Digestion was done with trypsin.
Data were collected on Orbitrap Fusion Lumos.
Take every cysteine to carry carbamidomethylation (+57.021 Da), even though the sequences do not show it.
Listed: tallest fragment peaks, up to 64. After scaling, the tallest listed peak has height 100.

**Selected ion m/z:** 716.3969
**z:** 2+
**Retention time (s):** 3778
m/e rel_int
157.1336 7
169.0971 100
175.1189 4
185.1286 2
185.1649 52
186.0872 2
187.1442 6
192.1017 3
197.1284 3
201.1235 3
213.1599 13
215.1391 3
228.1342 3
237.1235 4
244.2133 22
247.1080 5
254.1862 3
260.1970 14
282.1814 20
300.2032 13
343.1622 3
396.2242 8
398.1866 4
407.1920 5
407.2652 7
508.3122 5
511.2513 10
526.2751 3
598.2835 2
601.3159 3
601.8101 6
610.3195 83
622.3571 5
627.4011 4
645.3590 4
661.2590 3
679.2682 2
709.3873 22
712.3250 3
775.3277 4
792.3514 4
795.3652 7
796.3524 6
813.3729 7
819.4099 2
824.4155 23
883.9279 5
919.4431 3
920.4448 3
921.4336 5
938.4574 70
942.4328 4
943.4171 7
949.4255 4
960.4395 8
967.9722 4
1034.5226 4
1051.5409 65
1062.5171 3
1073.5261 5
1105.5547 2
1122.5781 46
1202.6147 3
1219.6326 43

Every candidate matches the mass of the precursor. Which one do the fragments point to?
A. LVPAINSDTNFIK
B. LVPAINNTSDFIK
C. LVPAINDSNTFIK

Answer C: LVPAINDSNTFIK. Totals of matched b and y ions: 11 for A, 10 for B and 13 for C.

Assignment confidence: 99%
Assigned peaks: y2 at 260.1970, y3 at 407.2652, y4 at 508.3122, y5 at 622.3571, y6 at 709.3873, y7 at 824.4155, y8 at 938.4574, y9 at 1051.5409, y9^2 at 526.2751, y10 at 1122.5781, y11 at 1219.6326, y11^2 at 610.3195, b2 at 213.1599, y8-18 at 920.4448, y8-17 at 921.4336, y9-17 at 1034.5226, y10-17 at 1105.5547, y11-17 at 1202.6147, y11-18^2 at 601.3159, y11-17^2 at 601.8101, a2 at 185.1649, internal AI-28 at 157.1336, internal PA at 169.0971, internal AI at 185.1286, internal VP at 197.1284, internal IN at 228.1342, internal PAI at 282.1814, internal IND at 343.1622, internal PAIN at 396.2242, internal PAIND at 511.2513, internal PAINDS at 598.2835